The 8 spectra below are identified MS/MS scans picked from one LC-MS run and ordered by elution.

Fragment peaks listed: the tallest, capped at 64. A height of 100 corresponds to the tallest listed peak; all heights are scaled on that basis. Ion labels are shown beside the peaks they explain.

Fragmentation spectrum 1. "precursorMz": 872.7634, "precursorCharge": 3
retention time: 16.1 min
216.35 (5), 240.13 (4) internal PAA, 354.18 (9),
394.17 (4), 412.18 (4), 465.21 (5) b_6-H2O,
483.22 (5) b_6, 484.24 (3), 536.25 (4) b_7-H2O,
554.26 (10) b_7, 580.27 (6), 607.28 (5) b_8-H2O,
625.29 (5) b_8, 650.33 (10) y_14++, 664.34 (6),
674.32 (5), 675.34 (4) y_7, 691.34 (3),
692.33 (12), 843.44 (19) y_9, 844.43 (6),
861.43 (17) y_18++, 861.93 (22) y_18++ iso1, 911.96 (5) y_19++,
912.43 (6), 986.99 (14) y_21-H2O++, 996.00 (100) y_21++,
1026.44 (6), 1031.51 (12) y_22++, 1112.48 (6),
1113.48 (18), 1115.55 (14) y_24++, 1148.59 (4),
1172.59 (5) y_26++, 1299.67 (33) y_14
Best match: AAEGGPAAPATPTSHPGSSKPAPSTGSAR via the M+1 peak
Assignment confidence: high
Taxon: Frankia alni

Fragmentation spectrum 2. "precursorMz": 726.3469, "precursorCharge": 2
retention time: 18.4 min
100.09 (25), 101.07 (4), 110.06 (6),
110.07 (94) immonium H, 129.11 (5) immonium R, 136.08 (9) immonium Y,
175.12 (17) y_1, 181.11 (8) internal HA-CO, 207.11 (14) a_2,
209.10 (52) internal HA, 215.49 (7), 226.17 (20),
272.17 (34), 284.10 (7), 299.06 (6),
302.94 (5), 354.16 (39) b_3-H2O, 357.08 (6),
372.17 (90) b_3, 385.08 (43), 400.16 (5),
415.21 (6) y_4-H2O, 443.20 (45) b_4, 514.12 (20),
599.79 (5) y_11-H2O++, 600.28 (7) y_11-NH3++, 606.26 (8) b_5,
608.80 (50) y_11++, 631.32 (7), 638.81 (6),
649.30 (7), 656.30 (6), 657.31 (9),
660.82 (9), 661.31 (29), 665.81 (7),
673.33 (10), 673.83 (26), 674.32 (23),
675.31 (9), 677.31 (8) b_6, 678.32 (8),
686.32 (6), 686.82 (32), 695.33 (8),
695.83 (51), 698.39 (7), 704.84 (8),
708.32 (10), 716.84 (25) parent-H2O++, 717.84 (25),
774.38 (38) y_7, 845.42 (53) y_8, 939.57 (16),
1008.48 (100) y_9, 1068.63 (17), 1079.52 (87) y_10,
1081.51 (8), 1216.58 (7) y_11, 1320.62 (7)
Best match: AYHAYALNNGSNR via the M+1 peak
Assignment confidence: very high
Taxon: Frankia alni

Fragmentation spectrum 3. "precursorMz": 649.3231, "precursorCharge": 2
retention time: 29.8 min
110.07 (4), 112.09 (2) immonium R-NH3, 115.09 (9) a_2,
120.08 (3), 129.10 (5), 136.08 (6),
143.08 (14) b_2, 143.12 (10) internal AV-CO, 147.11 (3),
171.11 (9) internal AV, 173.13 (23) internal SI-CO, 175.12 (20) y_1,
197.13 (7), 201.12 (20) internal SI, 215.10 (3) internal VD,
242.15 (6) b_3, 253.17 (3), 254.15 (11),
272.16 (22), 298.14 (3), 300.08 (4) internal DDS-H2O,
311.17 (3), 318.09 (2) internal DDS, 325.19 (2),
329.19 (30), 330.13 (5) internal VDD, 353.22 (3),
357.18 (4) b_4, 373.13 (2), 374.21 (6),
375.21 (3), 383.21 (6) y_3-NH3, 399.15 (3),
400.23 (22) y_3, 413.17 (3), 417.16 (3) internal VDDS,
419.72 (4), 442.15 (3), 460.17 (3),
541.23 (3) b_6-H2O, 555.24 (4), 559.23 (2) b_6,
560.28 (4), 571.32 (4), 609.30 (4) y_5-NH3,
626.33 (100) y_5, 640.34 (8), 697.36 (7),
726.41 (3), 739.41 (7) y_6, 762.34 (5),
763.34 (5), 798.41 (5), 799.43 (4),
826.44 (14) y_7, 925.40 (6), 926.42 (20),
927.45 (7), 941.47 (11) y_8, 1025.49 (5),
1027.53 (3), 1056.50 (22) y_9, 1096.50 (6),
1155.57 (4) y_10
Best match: AAVDDSIPEPQR
Assignment confidence: very high
Taxon: Frankia alni
Peptide ends: one end was not made by the enzyme

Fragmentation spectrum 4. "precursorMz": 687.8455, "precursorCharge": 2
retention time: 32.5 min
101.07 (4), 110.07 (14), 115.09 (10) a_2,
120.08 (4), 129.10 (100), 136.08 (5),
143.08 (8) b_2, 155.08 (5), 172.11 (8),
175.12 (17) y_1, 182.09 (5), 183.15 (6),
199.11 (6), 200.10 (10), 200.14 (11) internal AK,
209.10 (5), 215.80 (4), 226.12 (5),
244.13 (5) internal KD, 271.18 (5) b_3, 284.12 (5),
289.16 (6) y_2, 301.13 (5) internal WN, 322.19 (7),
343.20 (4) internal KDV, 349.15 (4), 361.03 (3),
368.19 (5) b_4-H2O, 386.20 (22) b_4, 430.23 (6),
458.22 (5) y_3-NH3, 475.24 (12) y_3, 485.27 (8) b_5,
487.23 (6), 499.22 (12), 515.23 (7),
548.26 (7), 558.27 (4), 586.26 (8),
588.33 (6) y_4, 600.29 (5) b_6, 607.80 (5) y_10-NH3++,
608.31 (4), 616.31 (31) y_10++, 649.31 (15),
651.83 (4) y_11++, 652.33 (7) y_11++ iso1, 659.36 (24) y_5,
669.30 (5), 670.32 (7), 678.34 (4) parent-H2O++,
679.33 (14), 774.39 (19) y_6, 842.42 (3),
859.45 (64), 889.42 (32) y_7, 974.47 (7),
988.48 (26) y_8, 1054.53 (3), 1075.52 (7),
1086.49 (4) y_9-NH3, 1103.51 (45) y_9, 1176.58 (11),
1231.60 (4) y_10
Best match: AAKDVDDALWNR via the M+1 peak
Assignment confidence: very high
Taxon: Frankia alni

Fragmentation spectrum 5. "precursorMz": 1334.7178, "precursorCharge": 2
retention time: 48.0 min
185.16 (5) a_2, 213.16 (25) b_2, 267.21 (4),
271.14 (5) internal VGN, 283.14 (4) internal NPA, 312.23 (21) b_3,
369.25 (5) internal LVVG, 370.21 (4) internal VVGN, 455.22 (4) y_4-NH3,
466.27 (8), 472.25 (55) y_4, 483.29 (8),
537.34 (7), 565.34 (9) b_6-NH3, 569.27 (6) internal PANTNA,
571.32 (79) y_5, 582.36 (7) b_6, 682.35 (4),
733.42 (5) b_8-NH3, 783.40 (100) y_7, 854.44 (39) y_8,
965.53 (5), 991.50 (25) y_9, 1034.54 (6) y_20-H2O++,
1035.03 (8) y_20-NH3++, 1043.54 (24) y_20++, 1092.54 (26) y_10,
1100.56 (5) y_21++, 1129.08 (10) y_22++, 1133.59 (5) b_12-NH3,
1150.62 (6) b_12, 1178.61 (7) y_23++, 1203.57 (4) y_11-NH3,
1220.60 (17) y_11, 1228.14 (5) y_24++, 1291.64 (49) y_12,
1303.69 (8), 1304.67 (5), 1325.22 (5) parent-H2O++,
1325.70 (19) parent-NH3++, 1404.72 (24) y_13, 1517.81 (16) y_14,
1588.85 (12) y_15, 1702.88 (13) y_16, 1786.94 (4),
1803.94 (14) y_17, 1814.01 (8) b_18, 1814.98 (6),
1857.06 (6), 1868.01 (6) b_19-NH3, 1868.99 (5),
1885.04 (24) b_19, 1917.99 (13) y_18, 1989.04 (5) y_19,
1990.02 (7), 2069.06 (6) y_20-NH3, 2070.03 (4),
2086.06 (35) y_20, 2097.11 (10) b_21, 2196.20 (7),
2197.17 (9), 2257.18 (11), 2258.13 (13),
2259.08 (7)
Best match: VLVVGNPANTNALIAQTHAPDVPAER via the M+1 peak
Assignment confidence: very high
Taxon: Frankia alni

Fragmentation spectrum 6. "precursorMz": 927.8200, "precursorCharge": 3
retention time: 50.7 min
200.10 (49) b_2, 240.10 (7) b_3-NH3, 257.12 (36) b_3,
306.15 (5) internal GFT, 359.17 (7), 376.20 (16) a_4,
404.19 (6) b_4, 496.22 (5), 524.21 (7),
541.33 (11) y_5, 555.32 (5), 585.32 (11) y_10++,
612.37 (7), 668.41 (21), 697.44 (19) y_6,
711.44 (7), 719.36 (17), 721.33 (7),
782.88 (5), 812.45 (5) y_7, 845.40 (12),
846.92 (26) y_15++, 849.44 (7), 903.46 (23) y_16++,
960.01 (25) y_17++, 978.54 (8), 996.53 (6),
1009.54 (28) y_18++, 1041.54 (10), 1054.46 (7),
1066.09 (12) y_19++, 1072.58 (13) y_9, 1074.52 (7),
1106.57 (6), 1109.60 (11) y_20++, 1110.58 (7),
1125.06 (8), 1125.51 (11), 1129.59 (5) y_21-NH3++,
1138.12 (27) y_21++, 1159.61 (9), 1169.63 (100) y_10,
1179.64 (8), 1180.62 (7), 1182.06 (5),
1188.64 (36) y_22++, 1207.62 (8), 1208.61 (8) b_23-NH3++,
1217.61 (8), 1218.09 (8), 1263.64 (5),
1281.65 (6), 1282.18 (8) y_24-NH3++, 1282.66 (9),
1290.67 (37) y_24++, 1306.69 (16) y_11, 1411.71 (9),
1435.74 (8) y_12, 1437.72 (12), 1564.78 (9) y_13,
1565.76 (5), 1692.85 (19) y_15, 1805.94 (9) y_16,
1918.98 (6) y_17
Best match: AQGFTGSIVLLGAEEHPPYDRPPLSK via the M+2 peak
Assignment confidence: very high
Taxon: Frankia alni

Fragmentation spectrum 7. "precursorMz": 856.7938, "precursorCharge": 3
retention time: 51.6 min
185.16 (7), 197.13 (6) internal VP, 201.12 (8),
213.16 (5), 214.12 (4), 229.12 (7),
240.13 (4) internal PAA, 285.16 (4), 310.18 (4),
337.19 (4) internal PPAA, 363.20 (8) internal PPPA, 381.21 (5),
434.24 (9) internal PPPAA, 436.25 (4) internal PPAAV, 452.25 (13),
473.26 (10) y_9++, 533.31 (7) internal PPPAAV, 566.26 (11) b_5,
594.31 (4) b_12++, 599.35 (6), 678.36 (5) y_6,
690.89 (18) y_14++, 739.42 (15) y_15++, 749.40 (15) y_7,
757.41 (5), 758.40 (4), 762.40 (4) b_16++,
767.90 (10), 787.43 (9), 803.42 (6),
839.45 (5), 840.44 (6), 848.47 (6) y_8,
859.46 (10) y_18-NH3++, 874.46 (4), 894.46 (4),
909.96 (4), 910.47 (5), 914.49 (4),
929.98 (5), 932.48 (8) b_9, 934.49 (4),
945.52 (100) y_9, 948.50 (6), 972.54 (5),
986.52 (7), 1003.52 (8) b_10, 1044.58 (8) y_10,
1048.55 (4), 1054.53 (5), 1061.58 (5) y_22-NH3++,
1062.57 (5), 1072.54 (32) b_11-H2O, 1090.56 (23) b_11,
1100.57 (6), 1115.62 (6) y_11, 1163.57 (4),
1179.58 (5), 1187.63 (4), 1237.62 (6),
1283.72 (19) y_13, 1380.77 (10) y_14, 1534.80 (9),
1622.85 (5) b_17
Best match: EELGHPLGVASPPPAAVPVAMTTAVR via the M+1 peak
Assignment confidence: high
Taxon: Frankia alni

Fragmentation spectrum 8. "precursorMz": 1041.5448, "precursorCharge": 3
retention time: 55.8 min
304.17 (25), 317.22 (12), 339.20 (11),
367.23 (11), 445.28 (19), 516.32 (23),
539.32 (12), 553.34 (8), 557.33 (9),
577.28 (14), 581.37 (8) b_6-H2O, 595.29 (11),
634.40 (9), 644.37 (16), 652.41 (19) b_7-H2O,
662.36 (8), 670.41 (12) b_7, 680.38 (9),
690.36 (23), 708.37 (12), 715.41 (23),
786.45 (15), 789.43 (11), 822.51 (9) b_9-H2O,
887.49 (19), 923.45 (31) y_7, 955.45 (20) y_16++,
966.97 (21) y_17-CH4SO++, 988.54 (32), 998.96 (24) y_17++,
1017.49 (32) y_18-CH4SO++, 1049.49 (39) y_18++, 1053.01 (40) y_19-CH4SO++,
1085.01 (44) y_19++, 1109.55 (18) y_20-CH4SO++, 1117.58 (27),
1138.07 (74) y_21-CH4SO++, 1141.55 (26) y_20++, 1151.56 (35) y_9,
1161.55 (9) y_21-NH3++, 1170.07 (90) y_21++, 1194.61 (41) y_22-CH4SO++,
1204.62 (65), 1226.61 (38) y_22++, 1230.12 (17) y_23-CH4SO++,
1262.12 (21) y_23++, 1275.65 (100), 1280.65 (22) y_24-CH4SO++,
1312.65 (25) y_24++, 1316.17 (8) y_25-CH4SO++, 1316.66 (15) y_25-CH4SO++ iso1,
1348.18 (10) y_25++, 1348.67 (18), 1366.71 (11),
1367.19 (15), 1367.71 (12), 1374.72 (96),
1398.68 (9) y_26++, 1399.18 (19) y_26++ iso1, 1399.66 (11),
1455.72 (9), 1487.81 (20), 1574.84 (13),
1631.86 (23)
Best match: VLLTATALGLATSPM[+15.9949]SQAIDVEGMREQFR via the M+1 peak
Assignment confidence: high
Taxon: Frankia alni

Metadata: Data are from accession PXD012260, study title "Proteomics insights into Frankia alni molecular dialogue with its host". Derived from Frankia alni ACN14a. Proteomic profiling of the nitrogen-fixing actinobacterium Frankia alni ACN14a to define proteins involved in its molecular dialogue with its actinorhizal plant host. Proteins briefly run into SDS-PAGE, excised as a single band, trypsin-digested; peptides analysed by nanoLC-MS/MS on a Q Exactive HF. The sample: strain: ACN14a. Digestion was done with trypsin.